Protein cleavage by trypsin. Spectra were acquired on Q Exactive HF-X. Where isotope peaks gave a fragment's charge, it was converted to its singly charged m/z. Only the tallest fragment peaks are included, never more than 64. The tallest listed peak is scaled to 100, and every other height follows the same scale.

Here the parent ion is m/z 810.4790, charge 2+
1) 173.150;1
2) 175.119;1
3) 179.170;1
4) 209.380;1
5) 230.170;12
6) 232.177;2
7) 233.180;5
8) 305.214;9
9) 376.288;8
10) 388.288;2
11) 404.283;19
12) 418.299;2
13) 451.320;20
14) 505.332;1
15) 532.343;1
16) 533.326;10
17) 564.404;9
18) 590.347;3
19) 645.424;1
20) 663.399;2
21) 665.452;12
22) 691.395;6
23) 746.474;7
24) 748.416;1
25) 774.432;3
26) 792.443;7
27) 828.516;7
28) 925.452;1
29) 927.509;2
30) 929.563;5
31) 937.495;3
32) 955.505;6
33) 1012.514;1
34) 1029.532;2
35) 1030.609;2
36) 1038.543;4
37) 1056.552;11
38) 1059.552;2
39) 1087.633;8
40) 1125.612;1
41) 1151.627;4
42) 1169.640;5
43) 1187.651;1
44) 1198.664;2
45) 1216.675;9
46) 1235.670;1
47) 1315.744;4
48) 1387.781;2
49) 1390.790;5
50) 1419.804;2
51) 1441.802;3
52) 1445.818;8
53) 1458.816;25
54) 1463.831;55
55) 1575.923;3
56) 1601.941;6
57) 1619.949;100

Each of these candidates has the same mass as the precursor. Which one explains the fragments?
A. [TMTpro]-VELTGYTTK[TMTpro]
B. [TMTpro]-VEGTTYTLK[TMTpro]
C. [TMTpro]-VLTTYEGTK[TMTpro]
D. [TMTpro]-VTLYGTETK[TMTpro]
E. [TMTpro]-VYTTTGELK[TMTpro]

Answer: B
The counts of b and y ions that match are 6 for A, 16 for B, 4 for C, 5 for D and 7 for E.

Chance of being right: 99%
Peaks accounted for: 305.21 intact tag | 376.29 a1 | 404.28 b1 | 451.32 y1 | 505.33 a2 | 533.33 b2 | 564.40 y2 | 590.35 b3 | 663.40 a4 | 665.45 y3 | 691.40 b4 | 774.43 b5-H2O | 792.44 b5 | 828.52 y4 | 927.51 a6 | 929.56 y5 | 937.50 b6-H2O | 955.51 b6 | 1030.61 y6 | 1038.54 b7-H2O | 1056.55 b7 | 1087.63 y7 | 1151.63 b8-H2O | 1169.64 b8 | 1198.66 y8-H2O | 1216.68 y8 | 1619.95 precursor